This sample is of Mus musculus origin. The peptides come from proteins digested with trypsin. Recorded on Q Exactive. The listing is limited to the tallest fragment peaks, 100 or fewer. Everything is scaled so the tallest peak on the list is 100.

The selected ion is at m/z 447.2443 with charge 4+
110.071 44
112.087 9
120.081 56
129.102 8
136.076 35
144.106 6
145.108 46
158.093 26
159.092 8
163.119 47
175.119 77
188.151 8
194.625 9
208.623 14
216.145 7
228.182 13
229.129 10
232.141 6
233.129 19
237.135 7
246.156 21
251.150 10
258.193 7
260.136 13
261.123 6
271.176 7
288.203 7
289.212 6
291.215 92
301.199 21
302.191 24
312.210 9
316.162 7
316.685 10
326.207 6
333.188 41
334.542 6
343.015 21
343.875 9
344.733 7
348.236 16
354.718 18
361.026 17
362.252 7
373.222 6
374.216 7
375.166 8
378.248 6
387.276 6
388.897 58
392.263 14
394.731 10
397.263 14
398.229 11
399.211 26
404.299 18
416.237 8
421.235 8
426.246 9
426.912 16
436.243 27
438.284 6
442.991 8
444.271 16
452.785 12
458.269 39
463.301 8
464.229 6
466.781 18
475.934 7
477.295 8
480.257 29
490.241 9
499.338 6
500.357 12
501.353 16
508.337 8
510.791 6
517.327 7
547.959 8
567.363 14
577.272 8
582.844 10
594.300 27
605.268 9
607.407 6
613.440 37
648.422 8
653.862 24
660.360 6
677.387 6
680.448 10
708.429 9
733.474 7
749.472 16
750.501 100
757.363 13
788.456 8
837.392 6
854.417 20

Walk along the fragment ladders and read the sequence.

Converting the precursor at m/z 447.2443 (4+) to neutral mass gives 1784.948 Da.

The y series is read from the C-terminus and starts from water plus a proton (19.018):
y1 175.119: +156.101 = R
y2 246.156: +71.037 = A
y3 333.188: +87.032 = S
y4 480.257: +147.069 = F
y5 594.300: +114.043 = N
y6 757.363: +163.063 = Y
y7 854.417: +97.054 = P
Gap between the last y ion and the whole peptide (MH+): 931.54 = a gap of unknown composition

b ions, from the N-terminus, starting at a proton (1.007):
b1 260.136: +259.129 = D with the terminal +144.10
b2 416.237: +156.101 = R
b4 660.360: +244.123 = a mass that would fit F + P, or L/I + M

b 660.360 plus y 854.417 differs from the neutral mass plus two protons by 272.19 = K(+144.10)

So far the sequence reads (itraq4)-DR<gap 244.123>K(itraq4)PYNFSAR, with masses in place of the unread parts.

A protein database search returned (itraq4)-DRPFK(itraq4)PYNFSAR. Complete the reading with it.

- PF: calculated 244.121, observed 244.123
Calculated mass 1784.957 Da; observed 1784.948 Da.

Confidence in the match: confident, 99%
Explained peaks:
  175.12 y1
  246.16 y2
  333.19 y3
  480.26 y4
  594.30 y5
  757.36 y6
  854.42 y7
  260.14 b1
  416.24 b2
  208.62 b2^2
  660.36 b4
  466.78 b5^2
  343.88 b6^3
  398.23 b7^3
  653.86 b8^2
  436.24 b8^3
  158.09 y1-NH3
  229.13 y2-NH3
  316.16 y3-NH3
  577.27 y5-NH3
  837.39 y7-NH3
  399.21 b2-NH3
  458.27 b5-NH3^2
  232.14 a1
  442.99 prec-NH3^4
  375.17 internal PYN
  517.33 internal PFK(itraq4)
  112.09 imm. R-NH3
  120.08 imm. F
  136.08 imm. Y
  145.11 whole tag